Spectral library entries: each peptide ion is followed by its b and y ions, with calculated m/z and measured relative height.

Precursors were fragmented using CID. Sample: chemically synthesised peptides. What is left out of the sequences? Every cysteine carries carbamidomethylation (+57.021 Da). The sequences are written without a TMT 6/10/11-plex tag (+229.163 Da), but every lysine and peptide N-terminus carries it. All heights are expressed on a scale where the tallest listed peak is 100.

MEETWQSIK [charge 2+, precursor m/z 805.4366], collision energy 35
361.211 33 b1
376.276 100 y1
489.360 39 y2
490.253 65 b2
576.392 89 y3
619.296 86 b3
704.450 63 y4
720.344 70 b4
890.530 66 y5
906.423 44 b5
991.577 92 y6
1034.481 73 b6
1120.620 59 y7
1121.513 75 b7
1234.598 31 b8
1249.663 44 y8

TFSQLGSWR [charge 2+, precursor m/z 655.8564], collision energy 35
331.218 50 b1
361.198 17 y2
448.230 8 y3
478.286 38 b2
505.252 41 y4
565.318 33 b3
618.336 42 y5
693.377 97 b4
746.394 23 y6
806.461 92 b5
833.426 65 y7
863.482 71 b6
950.514 100 b7
980.495 100 y8
1136.594 31 b8

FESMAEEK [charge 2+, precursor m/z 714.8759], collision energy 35
376.276 51 y1
377.239 39 b1
505.318 64 y2
506.281 95 b2
526.760 1 y7++
593.313 43 b3
634.361 33 y3
705.398 84 y4
724.354 26 b4
795.391 41 b5
836.439 30 y5
923.471 100 y6
924.433 96 b6
1052.513 55 y7
1053.476 59 b7

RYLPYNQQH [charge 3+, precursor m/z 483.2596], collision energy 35
156.077 8 y1
275.171 1 b2++
331.713 2 b3++
380.239 2 b4++
386.271 1 b1
393.680 3 y6++
412.194 1 y3
450.222 3 y7++
461.771 19 b5++
518.792 8 b6++
526.237 2 y4
531.754 4 y8++
582.822 20 b7++
646.851 100 b8++
662.419 2 b3
786.353 1 y6

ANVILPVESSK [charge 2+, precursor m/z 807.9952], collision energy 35
301.207 5 b1
376.276 4 y1
415.250 17 b2
463.308 5 y2
514.319 30 b3
550.340 18 y3
551.339 2 y8++
627.403 59 b4
679.382 8 y4
740.487 70 b5
778.451 3 y5
837.540 1 b6
875.504 100 y6
936.608 4 b7
988.588 37 y7
1065.651 8 b8
1101.672 22 y8
1152.683 2 b9
1200.740 4 y9
1239.715 1 b10
1314.783 7 y10

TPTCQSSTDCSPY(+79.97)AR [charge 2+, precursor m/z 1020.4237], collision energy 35
331.218 17 b1
428.271 6 b2
474.668 5 y7++
525.192 5 y8++
529.318 8 b3
586.238 18 y4
612.224 13 y10++
673.271 19 y5
676.253 7 y11++
689.349 15 b4
756.268 1 y12++
806.792 15 y13++
817.408 36 b5
833.301 32 y6
855.318 30 y14++
904.440 30 b6
948.328 42 y7
991.472 25 b7
1049.376 7 y8
1092.519 9 b8
1136.408 9 y9
1207.546 100 b9
1223.440 11 y10
1351.498 4 y11
1367.577 3 b10
1454.609 21 b11
1511.529 1 y12
1551.662 1 b12
1612.577 9 y13
1709.630 22 y14
1794.691 5 b13
1865.728 5 b14